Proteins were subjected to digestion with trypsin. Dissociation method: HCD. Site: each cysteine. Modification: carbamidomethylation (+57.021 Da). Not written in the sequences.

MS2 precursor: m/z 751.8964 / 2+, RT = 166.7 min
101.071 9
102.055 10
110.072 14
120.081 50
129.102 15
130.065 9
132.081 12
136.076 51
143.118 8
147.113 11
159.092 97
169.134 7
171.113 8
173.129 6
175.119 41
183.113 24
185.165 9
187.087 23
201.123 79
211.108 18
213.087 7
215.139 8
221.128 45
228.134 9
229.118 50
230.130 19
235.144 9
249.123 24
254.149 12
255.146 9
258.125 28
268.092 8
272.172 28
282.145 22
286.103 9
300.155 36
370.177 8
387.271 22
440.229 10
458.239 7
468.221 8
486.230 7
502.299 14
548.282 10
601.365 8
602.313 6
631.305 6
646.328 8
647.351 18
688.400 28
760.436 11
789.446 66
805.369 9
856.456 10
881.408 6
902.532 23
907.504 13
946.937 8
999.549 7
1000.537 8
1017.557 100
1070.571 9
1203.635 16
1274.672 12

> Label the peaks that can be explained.
y1 +R 175.12
y3 +LV 387.27
y4 +D 502.30
y5 +V 601.37
y6 +S 688.40
y7 +T 789.45
y8 +L 902.53
y9 +N(+0.98) 1017.56
y10 +W 1203.64
y11 +A 1274.67
b2 +EV 229.12
b3 +A 300.16
b4 +W 486.23
y9-H2O 999.55
y9-NH3 1000.54
b2-H2O 211.11
b3-H2O 282.15
b4-H2O 468.22
a1 102.06
a2 201.12
a4 458.24
internal VA-CO 143.12
internal VA 171.11
internal LT 215.14
internal AW-CO 230.13
internal AW 258.13
imm W 159.09

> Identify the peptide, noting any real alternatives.
EVAWN(+0.98)LTSVDLVR
Match confidence: 99%
Competing matches: none